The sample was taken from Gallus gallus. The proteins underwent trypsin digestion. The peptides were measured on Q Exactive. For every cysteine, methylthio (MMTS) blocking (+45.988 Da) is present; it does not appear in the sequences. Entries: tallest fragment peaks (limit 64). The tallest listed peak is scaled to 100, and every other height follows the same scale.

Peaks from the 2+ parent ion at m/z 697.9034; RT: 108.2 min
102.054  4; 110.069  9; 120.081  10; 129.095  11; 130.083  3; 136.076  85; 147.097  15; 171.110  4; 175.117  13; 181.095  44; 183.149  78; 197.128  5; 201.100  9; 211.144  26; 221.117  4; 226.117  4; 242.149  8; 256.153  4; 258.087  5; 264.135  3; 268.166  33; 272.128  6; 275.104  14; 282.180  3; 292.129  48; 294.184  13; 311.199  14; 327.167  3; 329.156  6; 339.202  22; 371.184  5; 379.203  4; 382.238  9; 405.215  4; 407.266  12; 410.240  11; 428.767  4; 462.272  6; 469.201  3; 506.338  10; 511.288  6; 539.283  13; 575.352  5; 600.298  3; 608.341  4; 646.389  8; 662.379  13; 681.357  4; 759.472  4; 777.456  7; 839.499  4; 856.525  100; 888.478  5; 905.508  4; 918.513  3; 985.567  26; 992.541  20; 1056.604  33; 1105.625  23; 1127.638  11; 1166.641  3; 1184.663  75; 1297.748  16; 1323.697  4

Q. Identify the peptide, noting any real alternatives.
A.
#1 PLGAAEPLALSSLR (high)

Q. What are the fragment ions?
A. 102.054 [immonium E]; 175.117 [y1+]; 183.149 [a2+]; 211.144 [b2+]; 242.149 [int(LGA)]; 268.166 [b3+]; 282.180 [int(PLA)]; 339.202 [b4+]; 410.240 [b5+]; 428.767 [y8++]; 462.272 [y4+]; 511.288 [a6+]; 539.283 [b6+]; 575.352 [y5+]; 646.389 [y6+]; 759.472 [y7+]; 839.499 [y8-NH3+]; 856.525 [y8+]; 985.567 [y9+]; 1056.604 [y10+]; 1127.638 [y11+]; 1184.663 [y12+]; 1297.748 [y13+]

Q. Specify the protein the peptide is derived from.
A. Glutathione peroxidase 1 (GPX1, A0A8V1AGF3), residues 23 to 36.

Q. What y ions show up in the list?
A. y1, y4, y5, y6, y7, y8, y9, y10, y11, y12 and y13.